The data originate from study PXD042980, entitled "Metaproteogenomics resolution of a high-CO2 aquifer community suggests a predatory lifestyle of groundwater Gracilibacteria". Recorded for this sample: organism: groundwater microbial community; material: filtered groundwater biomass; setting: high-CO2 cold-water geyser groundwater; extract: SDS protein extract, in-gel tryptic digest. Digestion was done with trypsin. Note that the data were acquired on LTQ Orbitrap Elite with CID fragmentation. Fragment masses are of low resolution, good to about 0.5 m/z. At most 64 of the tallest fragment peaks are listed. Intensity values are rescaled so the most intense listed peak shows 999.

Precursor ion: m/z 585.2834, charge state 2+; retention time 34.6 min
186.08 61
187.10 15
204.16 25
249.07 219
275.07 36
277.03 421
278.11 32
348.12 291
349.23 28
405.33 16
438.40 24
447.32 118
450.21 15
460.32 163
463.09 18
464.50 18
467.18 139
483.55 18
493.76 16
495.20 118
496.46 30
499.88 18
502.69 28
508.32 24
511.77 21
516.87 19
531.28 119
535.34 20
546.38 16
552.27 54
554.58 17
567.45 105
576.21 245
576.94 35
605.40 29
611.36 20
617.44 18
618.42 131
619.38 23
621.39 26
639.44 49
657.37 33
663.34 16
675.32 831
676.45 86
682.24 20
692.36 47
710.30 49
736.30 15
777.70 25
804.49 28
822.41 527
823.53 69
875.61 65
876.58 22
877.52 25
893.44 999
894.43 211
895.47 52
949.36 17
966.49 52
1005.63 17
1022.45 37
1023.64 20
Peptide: FEAFGSAGQAGK [0.99]
Calculated monoisotopic mass: 1168.5513 Da
Explained intensity: 86%
Bond coverage: 9 of 11
Neutral mass: 1168.552 Da
Order taken from the database: G8-Q9, G11-K12
Peak identities:
y2-H2O	186.08
y2	204.16
a2	249.07
y3	275.07
b2	277.03
b3	348.12
y10++	447.32
y5	460.32
a4	467.18
b4	495.20
y11++	511.77
y6	531.28
b5	552.27
p-H2O++	576.21
y7	618.42
y7 M+1	619.38
b6-H2O	621.39
y8-H2O	657.37
y8	675.32
y8 M+1	676.45
b7-H2O	692.36
b7	710.30
y9-H2O	804.49
y9	822.41
y9 M+1	823.53
b9-H2O	877.52
y10	893.44
y10 M+1	894.43
b10	966.49
y11	1022.45
y11 M+1	1023.64